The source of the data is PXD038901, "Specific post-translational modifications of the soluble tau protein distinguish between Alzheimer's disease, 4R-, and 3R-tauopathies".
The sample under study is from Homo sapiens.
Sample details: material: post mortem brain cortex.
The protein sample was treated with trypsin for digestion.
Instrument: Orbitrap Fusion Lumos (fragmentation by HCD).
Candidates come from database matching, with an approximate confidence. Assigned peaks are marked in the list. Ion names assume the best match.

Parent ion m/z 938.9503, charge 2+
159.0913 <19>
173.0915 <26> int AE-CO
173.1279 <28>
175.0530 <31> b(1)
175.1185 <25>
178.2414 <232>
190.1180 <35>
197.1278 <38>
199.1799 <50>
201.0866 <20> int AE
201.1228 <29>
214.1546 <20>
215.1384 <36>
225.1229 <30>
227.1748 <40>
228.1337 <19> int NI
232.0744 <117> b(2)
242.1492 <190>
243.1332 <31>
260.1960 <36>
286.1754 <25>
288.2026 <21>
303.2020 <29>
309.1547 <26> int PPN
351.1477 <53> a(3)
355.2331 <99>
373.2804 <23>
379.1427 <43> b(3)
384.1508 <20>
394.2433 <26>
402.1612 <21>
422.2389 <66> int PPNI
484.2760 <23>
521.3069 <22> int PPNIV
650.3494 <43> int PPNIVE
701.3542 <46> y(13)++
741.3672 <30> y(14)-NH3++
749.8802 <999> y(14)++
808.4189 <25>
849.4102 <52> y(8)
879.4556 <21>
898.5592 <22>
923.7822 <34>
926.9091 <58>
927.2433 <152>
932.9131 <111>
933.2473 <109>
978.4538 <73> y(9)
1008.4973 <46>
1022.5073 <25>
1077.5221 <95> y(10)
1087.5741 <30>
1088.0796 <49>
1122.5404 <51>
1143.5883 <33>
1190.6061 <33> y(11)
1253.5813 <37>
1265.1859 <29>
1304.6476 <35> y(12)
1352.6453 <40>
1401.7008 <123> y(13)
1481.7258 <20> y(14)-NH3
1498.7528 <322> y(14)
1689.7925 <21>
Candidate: [Carbamyl]-MGFPPNIVESAAENMVK (confidence 90%)
Molecular formula: C81H129N21O26S2 | Precursor mass error: +0.1 ppm | Explained intensity: 53% | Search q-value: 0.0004 | Source protein: Succinate--CoA ligase [ADP-forming] subunit beta, mitochondrial (SUCLA2, Q9P2R7) | Position in protein: 226-242 | Organism: Homo sapiens | Order not fixed by the main ion series: S10-K17